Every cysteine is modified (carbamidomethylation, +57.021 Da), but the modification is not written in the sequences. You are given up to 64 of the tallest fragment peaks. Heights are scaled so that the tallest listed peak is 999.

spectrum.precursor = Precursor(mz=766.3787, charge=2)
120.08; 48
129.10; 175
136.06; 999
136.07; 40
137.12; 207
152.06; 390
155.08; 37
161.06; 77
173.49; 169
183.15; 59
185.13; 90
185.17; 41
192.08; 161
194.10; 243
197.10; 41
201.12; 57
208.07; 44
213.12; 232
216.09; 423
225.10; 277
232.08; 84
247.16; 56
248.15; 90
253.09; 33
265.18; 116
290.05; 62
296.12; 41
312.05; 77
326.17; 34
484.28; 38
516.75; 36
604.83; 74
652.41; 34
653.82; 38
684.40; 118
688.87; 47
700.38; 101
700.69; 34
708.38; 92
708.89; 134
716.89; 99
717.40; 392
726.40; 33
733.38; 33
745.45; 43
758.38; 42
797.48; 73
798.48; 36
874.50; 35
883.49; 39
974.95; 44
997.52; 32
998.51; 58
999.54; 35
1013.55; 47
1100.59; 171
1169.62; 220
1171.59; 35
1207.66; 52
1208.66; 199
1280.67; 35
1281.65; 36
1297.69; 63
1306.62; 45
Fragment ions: 185.13: y(1), 484.28: y(4), 684.40: y(6), 797.48: y(7), 1013.55: y(9), 1100.59: y(10), 265.18: b(2), 1169.62: y(11)-H3PO4, 247.16: b(2)-H2O, 248.15: b(2)-NH3, 717.40: precursor-H3PO4++, 798.48: y(7) 13C
Putative peptide: K[Label:13C(6)15N(2)]QS[Phospho]SSEISLAVER[Label:13C(6)15N(4)]
Match probability: 95%
Runners-up: K[Label:13C(6)15N(2)]QSS[Phospho]SEISLAVER[Label:13C(6)15N(4)] (5%)
The peaks do not settle the modification site.
Precursor mass error: +1.2 ppm
Species: Homo sapiens

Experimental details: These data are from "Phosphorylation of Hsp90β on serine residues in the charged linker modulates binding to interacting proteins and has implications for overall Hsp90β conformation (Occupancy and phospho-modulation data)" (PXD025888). This one is from Homo sapiens. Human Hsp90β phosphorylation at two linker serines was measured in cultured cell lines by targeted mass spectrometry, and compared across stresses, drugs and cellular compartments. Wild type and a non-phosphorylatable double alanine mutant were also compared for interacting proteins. The mass spectrometer was Orbitrap Fusion.